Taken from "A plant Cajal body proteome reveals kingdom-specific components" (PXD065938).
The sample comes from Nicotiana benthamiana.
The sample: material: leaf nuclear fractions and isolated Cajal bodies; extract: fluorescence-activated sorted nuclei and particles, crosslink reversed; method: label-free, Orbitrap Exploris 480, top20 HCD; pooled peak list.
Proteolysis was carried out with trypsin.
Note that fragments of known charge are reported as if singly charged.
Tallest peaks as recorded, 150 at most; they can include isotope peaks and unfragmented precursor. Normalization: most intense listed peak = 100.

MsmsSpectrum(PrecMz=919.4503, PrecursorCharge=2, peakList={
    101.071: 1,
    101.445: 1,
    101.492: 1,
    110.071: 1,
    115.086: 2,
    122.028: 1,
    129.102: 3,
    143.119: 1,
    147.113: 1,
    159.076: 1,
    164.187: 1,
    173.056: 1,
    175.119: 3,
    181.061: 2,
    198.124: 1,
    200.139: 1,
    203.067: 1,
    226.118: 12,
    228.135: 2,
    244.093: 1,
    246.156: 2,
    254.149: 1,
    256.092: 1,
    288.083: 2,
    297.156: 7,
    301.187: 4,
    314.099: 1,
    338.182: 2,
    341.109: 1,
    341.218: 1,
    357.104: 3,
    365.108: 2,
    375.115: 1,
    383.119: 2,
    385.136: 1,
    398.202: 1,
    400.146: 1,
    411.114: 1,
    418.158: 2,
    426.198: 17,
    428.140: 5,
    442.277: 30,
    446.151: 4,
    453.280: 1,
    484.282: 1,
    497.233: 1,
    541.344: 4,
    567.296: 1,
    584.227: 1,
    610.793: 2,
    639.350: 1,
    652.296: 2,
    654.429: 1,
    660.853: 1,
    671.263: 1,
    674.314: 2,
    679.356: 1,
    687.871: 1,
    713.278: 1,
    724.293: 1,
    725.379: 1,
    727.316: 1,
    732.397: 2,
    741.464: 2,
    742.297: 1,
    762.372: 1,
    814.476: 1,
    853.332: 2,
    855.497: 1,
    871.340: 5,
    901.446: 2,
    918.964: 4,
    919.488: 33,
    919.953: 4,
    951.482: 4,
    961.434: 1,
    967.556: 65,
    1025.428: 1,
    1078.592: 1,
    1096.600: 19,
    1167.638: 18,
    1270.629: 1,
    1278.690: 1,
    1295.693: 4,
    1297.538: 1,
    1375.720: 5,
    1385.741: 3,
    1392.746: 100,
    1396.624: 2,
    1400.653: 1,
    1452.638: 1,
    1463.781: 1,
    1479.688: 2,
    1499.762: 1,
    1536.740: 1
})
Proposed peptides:
1) GDDSAPQAEPESLVPVAR	confident
Mods: none | Molecular formula: C77H124N22O30 | Monoisotopic mass: 1836.8854 Da | Backbone bonds with an ion: 14 of 17 | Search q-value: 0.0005 | Observed mass: 1836.886 Da | Order not shown by the fragments: G1-D2, P10-E11, P15-V16
What each peak is: 101.071 imm Q, 159.076 int(SA), 173.056 b2, 175.119 y1, 198.124 int(PQ-CO), 203.067 int(DS), 226.118 int(PQ), 246.156 y2, 288.083 b3, 297.156 int(APQ), 357.104 b4-H2O, 375.115 b4, 418.158 a5, 426.198 int(PQAE), 428.140 b5-H2O, 442.277 y4, 446.151 b5, 484.282 y9^2+, 541.344 y5, 639.350 y12-H2O^2+, 652.296 int(PQAEPE), 654.429 y6, 671.263 b7, 687.871 y13-H2O^2+, 724.293 b8-H2O, 732.397 y14^2+, 741.464 y7, 742.297 b8, 853.332 b9-H2O, 871.340 b9, 967.556 y9, 1078.592 y10-H2O, 1096.600 y10, 1167.638 y11, 1295.693 y12, 1375.720 y13-NH3, 1392.746 y13, 1396.624 b14, 1463.781 y14